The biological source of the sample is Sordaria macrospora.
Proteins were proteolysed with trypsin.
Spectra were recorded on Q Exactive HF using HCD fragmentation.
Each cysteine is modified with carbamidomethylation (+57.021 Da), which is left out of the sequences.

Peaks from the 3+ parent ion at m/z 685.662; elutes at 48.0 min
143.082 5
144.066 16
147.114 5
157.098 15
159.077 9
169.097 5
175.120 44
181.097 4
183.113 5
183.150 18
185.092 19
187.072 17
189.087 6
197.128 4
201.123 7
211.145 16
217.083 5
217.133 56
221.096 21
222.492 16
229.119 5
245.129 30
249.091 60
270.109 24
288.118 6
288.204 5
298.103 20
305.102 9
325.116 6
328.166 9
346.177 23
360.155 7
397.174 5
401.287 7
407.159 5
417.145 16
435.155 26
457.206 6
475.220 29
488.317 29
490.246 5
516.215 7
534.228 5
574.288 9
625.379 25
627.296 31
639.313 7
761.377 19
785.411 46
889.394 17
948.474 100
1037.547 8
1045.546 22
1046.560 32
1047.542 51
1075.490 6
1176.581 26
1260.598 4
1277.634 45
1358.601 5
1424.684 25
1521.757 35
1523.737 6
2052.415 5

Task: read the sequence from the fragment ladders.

The 3+ precursor at m/z 685.662 corresponds to a neutral mass of 2053.964 Da.

Reading the y ions from the C-terminus, with water plus a proton (19.018) as the start:
y1 175.120: +156.102 = R
y2 288.204: +113.084 = L/I
y3 401.287: +113.083 = L/I
y4 488.317: +87.030 = S
y5 625.379: +137.062 = H
y6 785.411: +160.032 = C(+57.02)
y7 948.474: +163.063 = Y
y8 1047.542: +99.068 = V
y9 1176.581: +129.039 = E
y10 1277.634: +101.053 = T
y11 1424.684: +147.050 = F
y12 1521.757: +97.073 = P
From the last y ion to the intact peptide (MH+): 533.21 = a gap (residues unknown)

b series, read from the N-terminus, starting from a proton (1.007):
b2 249.091: +248.084 = perhaps M(+15.99) + T (order unknown)
b 435.155: +186.064 = perhaps W, or A + D, or E + G (order unknown)
b 534.228: +99.073 = V

These singly charged ions give only part of the sequence: (248.084 Da)(186.064 Da)VPFTEVYCHSLLR. Read L as L or I.

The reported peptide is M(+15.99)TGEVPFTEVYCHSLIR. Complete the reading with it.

Gap 248.084 -> M(+15.99)T (248.083)
Gap 186.064 -> GE (186.064)
Its calculated mass is 2053.960 Da, and the precursor gives 2053.964.

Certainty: confident
Identified fragments:
y1 +R 175.120
y2 +I 288.204
y3 +L 401.287
y4 +S 488.317
y5 +H 625.379
y6 +C 785.411
y7 +Y 948.474
y8 +V 1047.542
y9 +E 1176.581
y10 +T 1277.634
y10^2 639.313
y11 +F 1424.684
y12 +P 1521.757
y12^2 761.377
b2 +M(+15.99)T 249.091
b4 +GE 435.155
b5 +V 534.228
y10-NH3 1260.598
b2-CH4SO 185.092
b4-H2O 417.145
b5-H2O 516.215
a2 221.096
a4 407.159
internal TG 159.077
internal SL-H2O 183.113
internal GE 187.072
internal VP 197.128
internal SL 201.123
internal PF-CO 217.133
internal EV 229.119
internal PF 245.129
internal TGE-H2O 270.109
internal TGE 288.118
internal PFT-H2O 328.166
internal PFT 346.177
internal PFTE 475.220
internal PFTEV 574.288